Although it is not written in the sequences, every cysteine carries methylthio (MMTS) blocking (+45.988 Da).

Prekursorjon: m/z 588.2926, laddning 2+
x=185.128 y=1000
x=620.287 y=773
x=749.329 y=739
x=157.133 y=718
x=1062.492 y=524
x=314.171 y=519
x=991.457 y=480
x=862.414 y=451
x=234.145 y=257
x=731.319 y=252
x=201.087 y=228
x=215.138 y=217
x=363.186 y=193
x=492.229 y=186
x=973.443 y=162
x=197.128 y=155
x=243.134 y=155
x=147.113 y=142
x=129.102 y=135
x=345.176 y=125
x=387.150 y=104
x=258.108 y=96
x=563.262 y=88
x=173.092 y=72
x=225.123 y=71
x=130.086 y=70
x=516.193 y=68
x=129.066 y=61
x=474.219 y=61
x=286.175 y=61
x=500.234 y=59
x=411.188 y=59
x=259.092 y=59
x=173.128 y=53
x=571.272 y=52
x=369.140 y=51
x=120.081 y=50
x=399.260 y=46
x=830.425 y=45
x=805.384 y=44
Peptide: IAEIEGAEESK, high, 99%
Modifications: none; Theoretical neutral mass: 1174.5717 Da; Error: -0.9 ppm; Share of listed intensity explained: 92%; Residues whose order the peaks leave open: none
Peak identities:
- y1 +K, 147.113
- y2 +S, 234.145
- y3 +E, 363.186
- y4 +E, 492.229
- y5 +A, 563.262
- y6 +G, 620.287
- y7 +E, 749.329
- y8 +I, 862.414
- y9 +E, 991.457
- y10 +A, 1062.492
- b2 +IA, 185.128
- b3 +E, 314.171
- y1-H2O, 129.102
- y1-NH3, 130.086
- y3-H2O, 345.176
- y4-H2O, 474.219
- y7-H2O, 731.319
- y9-H2O, 973.443
- a2, 157.133
- a3, 286.175
- internal GA, 129.066
- internal AE-CO, 173.092
- internal AE, 201.087
- internal EI-CO, 215.138
- internal EI-H2O, 225.123
- internal EI, 243.134
- internal EGA, 258.108
- internal EE, 259.092
- internal EGAE, 387.150

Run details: The sample analysed here came from Marchantia polymorpha. Enzymatic digestion was performed using trypsin. Note that the data were acquired on Orbitrap Exploris 480 with HCD fragmentation.